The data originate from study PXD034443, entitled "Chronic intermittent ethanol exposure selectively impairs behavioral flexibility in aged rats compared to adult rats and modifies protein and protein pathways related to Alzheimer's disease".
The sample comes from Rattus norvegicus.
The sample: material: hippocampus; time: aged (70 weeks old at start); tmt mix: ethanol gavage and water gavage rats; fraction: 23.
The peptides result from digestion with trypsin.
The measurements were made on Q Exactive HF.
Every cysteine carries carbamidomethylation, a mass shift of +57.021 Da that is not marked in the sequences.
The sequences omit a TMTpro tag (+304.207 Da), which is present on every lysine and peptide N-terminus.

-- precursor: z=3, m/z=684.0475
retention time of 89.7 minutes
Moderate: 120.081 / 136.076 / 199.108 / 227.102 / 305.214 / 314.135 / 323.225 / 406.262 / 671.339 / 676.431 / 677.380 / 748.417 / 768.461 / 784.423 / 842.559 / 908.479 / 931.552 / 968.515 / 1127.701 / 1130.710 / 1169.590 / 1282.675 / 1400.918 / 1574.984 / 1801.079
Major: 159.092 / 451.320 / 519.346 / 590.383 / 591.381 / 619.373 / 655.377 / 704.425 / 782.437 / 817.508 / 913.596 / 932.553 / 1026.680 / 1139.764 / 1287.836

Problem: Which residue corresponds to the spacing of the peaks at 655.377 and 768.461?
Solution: For a gap of 113.084, the match is leucine or isoleucine (L/I), with residue mass 113.084.

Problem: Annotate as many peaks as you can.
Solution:
- 451.320: y1
- 655.377: y3
- 768.461: y4
- 619.373: b3
- 782.437: b4
- 968.515: b5
- 1169.590: b7
- 1282.675: b8
- 591.381: a3
- 136.076: Imm-Y
- 159.092: Imm-W
- 305.214: whole tag

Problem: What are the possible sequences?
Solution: SLNYWSNLLGM[+15.9949]K, 99%